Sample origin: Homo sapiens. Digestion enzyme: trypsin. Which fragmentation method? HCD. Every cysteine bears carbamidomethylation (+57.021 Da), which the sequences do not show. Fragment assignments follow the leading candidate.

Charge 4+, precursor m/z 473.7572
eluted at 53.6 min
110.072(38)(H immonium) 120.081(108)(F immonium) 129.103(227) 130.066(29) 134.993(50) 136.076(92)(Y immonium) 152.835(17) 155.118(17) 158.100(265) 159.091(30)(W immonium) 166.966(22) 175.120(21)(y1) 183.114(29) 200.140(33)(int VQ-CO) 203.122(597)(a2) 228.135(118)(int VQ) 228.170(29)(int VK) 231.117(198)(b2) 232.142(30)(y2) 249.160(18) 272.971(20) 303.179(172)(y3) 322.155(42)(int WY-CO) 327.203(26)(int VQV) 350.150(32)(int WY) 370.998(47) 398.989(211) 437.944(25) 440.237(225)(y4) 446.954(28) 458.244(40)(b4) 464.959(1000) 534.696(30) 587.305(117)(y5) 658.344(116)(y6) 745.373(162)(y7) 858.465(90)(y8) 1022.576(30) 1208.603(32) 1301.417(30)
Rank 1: MVQVVKWYLSAFHAGR
Certainty: 99%
Formula: C89H134N24O20S
Theoretical neutral mass: 1890.9927 Da
Mass error: +3.7 ppm
Explained intensity: 52%
Bond coverage: 10 of 15
From protein: Oxysterol-binding protein-related protein 9 (OSBPL9, Q96SU4)
Precursor neutral mass: 1891.000 Da